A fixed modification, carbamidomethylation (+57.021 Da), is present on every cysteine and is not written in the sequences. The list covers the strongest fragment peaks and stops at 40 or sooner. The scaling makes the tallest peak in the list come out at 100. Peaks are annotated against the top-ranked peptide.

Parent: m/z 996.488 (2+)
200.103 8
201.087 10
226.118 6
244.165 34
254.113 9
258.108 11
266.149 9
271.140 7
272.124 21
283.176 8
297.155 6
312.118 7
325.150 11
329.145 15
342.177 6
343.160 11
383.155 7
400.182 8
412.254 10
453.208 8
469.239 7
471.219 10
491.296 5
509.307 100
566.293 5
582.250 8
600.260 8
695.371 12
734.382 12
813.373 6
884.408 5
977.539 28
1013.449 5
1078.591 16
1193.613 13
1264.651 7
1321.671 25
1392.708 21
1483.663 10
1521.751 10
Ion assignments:
200.10 int AQ
201.09 b2
244.17 y2
254.11 b3-H2O
258.11 int QE
266.15 int PPA
271.14 int AAQ
272.12 b3
283.18 int PGK
325.15 b4-H2O
329.15 int AQE
342.18 int AAAQ
343.16 b4
400.18 int AAQE
412.25 y4
453.21 b5-H2O
469.24 int PGKGE
471.22 b5
509.31 y5
566.29 int PGKGEP
582.25 b6-H2O
600.26 b6
695.37 y7
977.54 y10
1078.59 y11
1193.61 y12
1264.65 y13
1321.67 y14
1392.71 y15
1483.66 b16
1521.75 y16
Suggested sequence: EAAAQEAGADTPGKGEPPAPK
Chance of being right: 0.99
Modified residues: none
Share of listed intensity explained: 89%
Bond coverage: 14 of 20
Taxon: Homo sapiens
Measured neutral mass: 1990.961 Da
Residues whose order the peaks leave open: E1-A2, P12-K14, G15-E16, P18-A19, P20-K21

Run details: The sample was taken from Homo sapiens. Experimental condition: clinical group: histologically normal; time: adult; material: CD8+ T cells; extract: basic reversed-phase peptide fractionation; method: basic reversed-phase fractionation, LTQ Orbitrap Elite; fraction: 11. The proteins were cleaved with trypsin. Fragmentation was carried out by HCD.